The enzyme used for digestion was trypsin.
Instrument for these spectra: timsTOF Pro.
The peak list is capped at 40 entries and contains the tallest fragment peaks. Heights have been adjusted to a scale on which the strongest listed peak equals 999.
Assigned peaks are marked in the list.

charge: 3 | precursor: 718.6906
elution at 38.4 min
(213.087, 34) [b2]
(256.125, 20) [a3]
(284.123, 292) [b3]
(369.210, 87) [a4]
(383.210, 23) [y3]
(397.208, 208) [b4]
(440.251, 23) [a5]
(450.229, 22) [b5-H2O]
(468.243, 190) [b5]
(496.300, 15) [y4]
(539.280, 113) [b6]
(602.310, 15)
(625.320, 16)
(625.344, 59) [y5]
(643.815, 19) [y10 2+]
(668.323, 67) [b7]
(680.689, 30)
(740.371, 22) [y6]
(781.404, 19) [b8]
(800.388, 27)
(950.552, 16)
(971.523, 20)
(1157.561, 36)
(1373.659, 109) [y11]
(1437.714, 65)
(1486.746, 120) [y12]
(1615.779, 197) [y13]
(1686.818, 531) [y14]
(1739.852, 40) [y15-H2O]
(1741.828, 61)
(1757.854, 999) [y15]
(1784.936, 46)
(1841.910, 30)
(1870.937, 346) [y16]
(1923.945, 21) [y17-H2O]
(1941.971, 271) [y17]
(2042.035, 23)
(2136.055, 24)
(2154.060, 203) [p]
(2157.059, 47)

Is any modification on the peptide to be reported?
None.

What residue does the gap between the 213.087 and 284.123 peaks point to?
For a gap of 71.036, the match is alanine (A), with residue mass 71.037.

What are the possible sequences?
DPALAAELSQFRDDELAHR
Probability: 99%
Next best: none found

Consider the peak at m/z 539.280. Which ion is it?
The m/z 539.280 peak is b6, meaning the first 6 residues (DPALAA), charge 1+.

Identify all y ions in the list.
y3, y4, y5, y6, y10, y11, y12, y13, y14, y15, y16 and y17.

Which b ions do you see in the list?
b2, b3, b4, b5, b6, b7 and b8.

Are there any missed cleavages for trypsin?
1 skipped, after R12.